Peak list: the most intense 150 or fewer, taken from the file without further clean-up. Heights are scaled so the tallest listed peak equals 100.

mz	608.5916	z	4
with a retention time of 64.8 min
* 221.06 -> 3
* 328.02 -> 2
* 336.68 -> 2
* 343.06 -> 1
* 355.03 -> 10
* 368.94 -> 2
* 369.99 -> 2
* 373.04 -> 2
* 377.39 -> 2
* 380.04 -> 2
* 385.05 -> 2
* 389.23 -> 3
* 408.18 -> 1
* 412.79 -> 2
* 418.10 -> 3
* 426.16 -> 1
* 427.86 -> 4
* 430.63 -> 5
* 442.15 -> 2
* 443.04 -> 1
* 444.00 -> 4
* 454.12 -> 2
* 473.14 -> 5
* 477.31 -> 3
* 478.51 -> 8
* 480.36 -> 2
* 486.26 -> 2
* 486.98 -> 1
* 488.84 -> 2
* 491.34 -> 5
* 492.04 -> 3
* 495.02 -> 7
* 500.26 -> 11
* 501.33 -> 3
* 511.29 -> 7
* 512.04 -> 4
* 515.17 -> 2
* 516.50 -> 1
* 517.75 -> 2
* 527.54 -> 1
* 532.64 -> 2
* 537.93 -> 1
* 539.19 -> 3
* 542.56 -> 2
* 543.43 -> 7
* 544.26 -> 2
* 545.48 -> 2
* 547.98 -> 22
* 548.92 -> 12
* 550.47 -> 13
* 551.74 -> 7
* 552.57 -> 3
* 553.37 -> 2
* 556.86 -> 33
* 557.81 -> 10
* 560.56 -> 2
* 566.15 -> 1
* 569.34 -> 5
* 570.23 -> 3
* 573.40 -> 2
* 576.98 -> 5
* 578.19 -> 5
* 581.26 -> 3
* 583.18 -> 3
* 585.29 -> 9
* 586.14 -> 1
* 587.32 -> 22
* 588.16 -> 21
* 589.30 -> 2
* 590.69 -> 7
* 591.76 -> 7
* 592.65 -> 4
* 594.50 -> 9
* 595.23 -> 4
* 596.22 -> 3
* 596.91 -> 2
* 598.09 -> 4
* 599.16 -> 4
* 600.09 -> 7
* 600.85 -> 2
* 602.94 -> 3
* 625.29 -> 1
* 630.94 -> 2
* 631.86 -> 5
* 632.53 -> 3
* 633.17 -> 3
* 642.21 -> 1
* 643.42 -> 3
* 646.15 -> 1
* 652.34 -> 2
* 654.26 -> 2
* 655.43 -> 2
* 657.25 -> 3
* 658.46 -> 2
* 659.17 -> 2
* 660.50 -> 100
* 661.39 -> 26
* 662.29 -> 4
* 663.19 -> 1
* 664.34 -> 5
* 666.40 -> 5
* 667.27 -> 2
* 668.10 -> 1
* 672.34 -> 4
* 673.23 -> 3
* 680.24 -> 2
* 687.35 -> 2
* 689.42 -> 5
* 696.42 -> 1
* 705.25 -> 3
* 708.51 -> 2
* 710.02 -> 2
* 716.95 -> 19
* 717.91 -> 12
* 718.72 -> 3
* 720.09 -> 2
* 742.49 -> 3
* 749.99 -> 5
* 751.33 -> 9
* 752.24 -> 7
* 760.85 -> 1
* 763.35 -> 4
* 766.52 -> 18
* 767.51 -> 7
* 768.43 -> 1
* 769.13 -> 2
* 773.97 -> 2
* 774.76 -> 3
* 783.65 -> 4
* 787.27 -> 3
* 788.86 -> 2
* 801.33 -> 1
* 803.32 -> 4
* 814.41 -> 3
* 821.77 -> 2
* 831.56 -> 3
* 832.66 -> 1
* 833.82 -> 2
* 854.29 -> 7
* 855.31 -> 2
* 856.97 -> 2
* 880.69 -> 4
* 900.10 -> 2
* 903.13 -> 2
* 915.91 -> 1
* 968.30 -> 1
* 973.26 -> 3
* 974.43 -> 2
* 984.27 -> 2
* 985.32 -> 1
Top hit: KNDLNSPMVLGYPSKPIGLFIK, 99%
PTMs: none
Chemical formula: C113H183N27O30S
Calculated mass: 2430.3345 Da
Share of listed intensity explained: 35%
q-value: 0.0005
Ions assigned:
- y12(2+), 660.50
- b10(2+), 556.86
- b10-H2O(2+), 547.98
- y16(3+), 587.32
- y13(2+), 716.95
- y14(2+), 766.52
- y10(2+), 550.47
- b9(2+), 500.26
- b7-H2O, 751.33
- b5 or b11(2+), 585.29
- b6, 672.34

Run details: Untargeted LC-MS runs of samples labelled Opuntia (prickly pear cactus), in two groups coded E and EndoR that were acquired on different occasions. The protease used was trypsin. The fragments were produced by CID. The fragment scans are low resolution (about ±0.5 m/z).